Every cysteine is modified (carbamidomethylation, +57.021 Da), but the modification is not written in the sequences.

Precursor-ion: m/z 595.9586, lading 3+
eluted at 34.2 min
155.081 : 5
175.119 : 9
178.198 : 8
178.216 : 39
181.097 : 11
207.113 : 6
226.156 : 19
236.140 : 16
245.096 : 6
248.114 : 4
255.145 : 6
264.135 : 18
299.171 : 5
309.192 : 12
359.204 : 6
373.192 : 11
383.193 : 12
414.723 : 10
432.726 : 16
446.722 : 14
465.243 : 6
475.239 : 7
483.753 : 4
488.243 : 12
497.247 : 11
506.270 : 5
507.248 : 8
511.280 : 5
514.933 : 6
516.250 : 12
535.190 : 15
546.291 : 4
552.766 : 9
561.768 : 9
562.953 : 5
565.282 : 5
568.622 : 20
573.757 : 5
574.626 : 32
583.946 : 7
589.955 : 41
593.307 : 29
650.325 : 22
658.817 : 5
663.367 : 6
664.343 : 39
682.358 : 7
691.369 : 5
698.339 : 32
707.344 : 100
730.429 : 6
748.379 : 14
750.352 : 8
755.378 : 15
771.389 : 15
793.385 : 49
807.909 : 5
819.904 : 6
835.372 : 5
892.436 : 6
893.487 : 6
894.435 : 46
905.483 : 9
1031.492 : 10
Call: M[+15.9949]PKPGLDHTEASFSPR
Match probability: 0.99
Lower-ranked matches: none
Precursor error: +1.3 ppm | Backbone bonds with an ion: 13 of 15 | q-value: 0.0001 | Stretches of unproven order: M1-P2, S14-P15
Annotation:
  707.344 y13 2+
  793.385 y7
  894.435 y8
  589.955 precursor-H2O 3+
  664.343 y6
  574.626 precursor-CH4SO 3+
  698.339 y13-H2O 2+
  593.307 y5
  226.156 int. PK
  264.135 b5 2+
  755.378 b7
  771.389 y14 2+
  446.722 b8 2+
  516.250 y9 2+
  488.243 b9-H2O 2+
  309.192 b3-CH4SO
  383.193 int. PGLD
  373.192 b3
  181.097 b2-CH4SO
  497.247 b9 2+
  1031.492 y9
  552.766 b10-H2O 2+
  561.768 b10 2+
  175.119 y1
  507.248 y9-H2O 2+
  359.204 y3
  245.096 b2
  892.436 b8
  255.145 y2-NH3
  506.270 y4
  658.817 y12 2+
  573.757 y10 2+
  155.081 int. PG

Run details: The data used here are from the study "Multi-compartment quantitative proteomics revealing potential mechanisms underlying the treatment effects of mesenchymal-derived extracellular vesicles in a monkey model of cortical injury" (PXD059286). The sample analysed here came from Macaca mulatta. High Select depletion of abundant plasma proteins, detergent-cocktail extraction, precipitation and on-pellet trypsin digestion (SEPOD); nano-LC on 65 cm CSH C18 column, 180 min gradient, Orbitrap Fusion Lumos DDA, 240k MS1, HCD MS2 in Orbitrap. Recorded for this sample: material: depleted plasma; health: cortical injury of primary motor cortex; time: 14 days after injury (before second infusion). For digestion, trypsin was used. Note that the data were acquired on Orbitrap Fusion Lumos with HCD fragmentation.